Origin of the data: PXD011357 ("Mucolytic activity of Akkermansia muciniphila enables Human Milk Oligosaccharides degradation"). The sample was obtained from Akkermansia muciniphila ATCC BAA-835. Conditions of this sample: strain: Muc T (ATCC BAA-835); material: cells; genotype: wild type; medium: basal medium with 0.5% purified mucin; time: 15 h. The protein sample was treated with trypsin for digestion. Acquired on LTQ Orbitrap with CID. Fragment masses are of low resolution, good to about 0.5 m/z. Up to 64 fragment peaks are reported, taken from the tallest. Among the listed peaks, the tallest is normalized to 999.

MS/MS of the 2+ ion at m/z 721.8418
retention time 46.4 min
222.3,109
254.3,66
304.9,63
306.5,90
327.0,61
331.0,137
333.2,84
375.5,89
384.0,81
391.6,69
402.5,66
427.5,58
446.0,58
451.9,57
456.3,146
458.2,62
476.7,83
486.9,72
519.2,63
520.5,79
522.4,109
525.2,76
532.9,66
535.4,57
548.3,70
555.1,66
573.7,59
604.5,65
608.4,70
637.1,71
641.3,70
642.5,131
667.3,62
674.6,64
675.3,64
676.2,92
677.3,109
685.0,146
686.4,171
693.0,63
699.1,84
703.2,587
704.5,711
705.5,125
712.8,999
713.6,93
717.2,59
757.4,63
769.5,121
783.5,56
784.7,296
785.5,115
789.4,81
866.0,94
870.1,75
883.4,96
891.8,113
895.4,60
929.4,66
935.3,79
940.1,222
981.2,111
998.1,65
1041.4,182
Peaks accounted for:
883.4  y6
1041.4  y8 +TG
331.0  b3 +QSD
935.3  b9
384.0  b4-H2O
641.3  b7-H2O
712.8  precursor-H2O++
Peptide call: QSDATGVFEFWR
Probability: 99%
Calculated mass: 1441.6626 Da
Precursor error: +4.4 ppm
Backbone bonds with an ion: 4 of 11
Source protein: Glycoside hydrolase family 57 (Amuc_1868, B2UN71)
Protein positions: 248-259
Observed mass: 1441.669 Da